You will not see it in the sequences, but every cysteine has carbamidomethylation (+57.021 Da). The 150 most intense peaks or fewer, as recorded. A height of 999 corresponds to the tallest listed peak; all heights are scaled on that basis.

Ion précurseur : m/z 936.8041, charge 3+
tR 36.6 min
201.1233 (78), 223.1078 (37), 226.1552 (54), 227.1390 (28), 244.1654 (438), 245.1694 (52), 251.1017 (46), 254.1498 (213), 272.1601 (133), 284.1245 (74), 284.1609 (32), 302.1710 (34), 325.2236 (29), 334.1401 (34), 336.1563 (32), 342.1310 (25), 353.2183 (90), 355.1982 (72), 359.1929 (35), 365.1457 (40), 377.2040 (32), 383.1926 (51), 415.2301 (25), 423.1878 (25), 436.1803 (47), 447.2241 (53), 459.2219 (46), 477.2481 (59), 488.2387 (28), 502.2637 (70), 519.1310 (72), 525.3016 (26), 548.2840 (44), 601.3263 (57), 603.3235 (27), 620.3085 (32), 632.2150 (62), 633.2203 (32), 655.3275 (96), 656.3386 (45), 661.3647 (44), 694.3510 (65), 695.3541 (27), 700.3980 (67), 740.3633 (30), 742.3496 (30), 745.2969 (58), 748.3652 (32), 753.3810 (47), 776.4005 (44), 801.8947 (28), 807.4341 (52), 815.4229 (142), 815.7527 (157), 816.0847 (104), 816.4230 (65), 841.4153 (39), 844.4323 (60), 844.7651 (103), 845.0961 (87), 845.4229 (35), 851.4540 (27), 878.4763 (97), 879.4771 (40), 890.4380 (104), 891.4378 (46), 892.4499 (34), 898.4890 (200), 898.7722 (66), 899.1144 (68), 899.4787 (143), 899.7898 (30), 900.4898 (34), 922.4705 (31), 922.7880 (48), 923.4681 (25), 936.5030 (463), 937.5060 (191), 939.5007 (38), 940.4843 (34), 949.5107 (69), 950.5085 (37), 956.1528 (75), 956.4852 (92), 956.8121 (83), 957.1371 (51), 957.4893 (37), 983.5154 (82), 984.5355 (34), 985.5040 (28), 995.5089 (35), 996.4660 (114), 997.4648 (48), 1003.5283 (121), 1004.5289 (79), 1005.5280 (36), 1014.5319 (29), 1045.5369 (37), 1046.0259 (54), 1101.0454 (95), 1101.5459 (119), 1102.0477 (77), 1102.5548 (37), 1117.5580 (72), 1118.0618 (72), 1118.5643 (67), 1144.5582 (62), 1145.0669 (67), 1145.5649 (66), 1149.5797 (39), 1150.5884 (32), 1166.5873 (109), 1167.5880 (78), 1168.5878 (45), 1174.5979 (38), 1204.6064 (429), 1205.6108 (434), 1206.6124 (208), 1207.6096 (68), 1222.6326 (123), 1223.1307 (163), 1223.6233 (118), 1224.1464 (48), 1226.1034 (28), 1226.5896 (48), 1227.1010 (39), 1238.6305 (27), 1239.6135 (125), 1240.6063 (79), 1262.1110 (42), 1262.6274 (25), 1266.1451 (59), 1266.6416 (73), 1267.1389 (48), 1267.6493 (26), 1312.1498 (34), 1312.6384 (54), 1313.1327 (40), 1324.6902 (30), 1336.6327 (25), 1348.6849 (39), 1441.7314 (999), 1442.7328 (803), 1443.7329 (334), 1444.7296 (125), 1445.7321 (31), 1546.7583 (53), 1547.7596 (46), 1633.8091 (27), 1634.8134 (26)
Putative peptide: [Carbamyl]-AYSPLGSPDRPWAKPEDPSLLEDPK
Conf.: 99%
Competing matches: n/a
Formula: C126H190N32O41; Theoretical neutral mass: 2807.3766 Da; Mass error: +4.9 ppm; Explained intensity: 23%; Bonds covered: 11 of 24; Stretches of unproven order: A1-Y2, P4-L5, G6-S7, P8-D9, R10-K14, P15-D17, P18-L20, P24-K25
Assignments:
226.1552 → y2-H2O
227.1390 → y2-NH3
244.1654 → y2
245.1694 → y2 iso1
359.1929 → y3
365.1457 → b3
488.2387 → y4
601.3263 → y5
620.3085 → y11 2+
776.4005 → b14-H2O 2+
815.4229 → y22 3+
815.7527 → y22 3+ iso1
816.0847 → y22 3+ iso2
816.4230 → y22 3+ iso3
844.4323 → y23 3+
844.7651 → y23 3+ iso1
845.0961 → y23 3+ iso2
845.4229 → y23 3+ iso3
898.4890 → y8
939.5007 → y16 2+
995.5089 → y9-H2O
1045.5369 → y18 2+
1117.5580 → y20 2+
1118.0618 → y20 2+ iso1
1118.5643 → y20 2+ iso2
1222.6326 → y22 2+
1223.1307 → y22 2+ iso1
1223.6233 → y22 2+ iso2
1239.6135 → y11
1240.6063 → y11 iso1
1266.1451 → y23 2+
1266.6416 → y23 2+ iso1
1267.1389 → y23 2+ iso2
1267.6493 → y23 2+ iso3

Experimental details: The sample material stems from Homo sapiens. Recorded for this sample: run type: fraction series; strain: MHCC97H; material: cells; health: hepatocellular carcinoma; method: Q Exactive, data-dependent LC-MS/MS; fraction: fraction 8. The method of fragmentation was HCD.